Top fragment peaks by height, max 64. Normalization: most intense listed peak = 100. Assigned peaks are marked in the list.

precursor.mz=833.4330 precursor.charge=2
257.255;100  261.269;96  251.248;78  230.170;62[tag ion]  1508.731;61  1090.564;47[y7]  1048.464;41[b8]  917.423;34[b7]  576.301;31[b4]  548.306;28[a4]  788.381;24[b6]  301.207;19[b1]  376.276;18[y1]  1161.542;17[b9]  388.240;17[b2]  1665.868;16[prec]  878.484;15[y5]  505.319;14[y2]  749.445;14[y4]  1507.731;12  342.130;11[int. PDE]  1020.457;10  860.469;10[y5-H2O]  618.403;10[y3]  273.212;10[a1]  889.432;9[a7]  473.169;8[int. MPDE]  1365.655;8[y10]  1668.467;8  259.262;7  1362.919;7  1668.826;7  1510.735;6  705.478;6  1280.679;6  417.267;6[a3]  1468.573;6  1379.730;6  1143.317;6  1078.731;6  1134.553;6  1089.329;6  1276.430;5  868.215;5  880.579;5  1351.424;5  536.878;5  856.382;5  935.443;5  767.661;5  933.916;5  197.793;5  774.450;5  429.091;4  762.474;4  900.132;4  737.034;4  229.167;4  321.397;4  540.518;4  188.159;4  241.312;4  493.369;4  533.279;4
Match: [TMT6plex]-ASGMPDEMIEK[TMT6plex]
Estimated confidence: high
Chemical formula: C65[13C]8H122N14[15N]2O23S2
Monoisotopic mass: 1664.8519 Da
Intensity explained: 46%
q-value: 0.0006
Measured neutral mass: 1664.851 Da
Residues whose order the peaks leave open: G3-M4, P5-D6

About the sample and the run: The sample originates from Mytilus galloprovincialis. Conditions of this sample: run type: fraction series; material: gills; mixed conditions: control, solvent control (acetone) and TDCPP 10 µg/L at 7 and 28 days; extract: high pH reversed-phase peptide fraction; fraction: fraction 3. Proteolysis: trypsin. Source instrument: LTQ Orbitrap Elite.